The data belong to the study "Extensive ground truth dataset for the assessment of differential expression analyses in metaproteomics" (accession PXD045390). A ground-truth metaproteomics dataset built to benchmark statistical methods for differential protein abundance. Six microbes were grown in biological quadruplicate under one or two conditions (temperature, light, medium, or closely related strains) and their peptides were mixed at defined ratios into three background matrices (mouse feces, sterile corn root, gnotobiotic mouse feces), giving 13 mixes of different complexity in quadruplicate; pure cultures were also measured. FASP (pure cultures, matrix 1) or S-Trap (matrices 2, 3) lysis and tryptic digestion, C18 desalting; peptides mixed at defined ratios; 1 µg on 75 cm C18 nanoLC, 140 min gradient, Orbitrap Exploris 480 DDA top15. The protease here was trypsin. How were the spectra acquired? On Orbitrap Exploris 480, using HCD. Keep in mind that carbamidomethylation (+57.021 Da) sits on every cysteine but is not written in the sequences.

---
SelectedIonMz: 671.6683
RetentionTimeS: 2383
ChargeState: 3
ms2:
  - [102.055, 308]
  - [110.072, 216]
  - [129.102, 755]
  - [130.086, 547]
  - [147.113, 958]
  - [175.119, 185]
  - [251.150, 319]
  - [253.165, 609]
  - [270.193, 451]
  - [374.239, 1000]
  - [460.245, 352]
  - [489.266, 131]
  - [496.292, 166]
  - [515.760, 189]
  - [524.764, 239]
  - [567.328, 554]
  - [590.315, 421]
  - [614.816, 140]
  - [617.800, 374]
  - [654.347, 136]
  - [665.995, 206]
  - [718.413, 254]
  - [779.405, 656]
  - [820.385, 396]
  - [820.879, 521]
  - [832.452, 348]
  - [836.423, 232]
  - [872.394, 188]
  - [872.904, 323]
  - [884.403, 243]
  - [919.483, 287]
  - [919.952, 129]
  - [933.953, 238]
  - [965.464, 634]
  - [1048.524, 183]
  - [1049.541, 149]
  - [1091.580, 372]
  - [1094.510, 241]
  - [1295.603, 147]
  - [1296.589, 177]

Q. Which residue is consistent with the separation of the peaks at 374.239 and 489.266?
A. Subtraction gives 115.027, which matches the residue mass of aspartate (D) (115.027).

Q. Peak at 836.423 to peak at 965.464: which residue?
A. Taking the difference yields 129.041, in agreement with glutamate (E), residue mass 129.043.

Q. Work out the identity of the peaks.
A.
mz,ion
374.239,y4
147.113,y1
129.102,y1-H2O
779.405,b7
965.464,b9
253.165,b2-NH3
567.328,b5
130.086,y1-NH3
820.879,b15^2+ M+1
270.193,b2
590.315,y6
820.385,b15^2+
617.800,y12^2+
460.245,y9^2+
832.452,y8
872.904,y17^2+ M+1
102.055,immonium E
919.483,y9
718.413,y7
884.403,b17^2+
1094.510,b10
524.764,y10^2+
933.953,b18^2+
836.423,b8
665.995,precursor-NH3^3+
515.760,y10-H2O^2+
872.394,y17^2+
175.119,b3-H2O^2+
1048.524,y10
496.292,b4
1295.603,b12
489.266,y5

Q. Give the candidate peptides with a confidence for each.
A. LRPEAPDGEESNKTDAGVK (prob. 99%)

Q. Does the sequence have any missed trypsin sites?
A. It contains 1, located after K13.

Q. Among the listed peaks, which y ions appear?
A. y1, y4, y5, y6, y7, y8, y9, y10, y12 and y17.

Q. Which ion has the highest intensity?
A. m/z 374.239: y4, the last 4 residues (AGVK), charge 1+.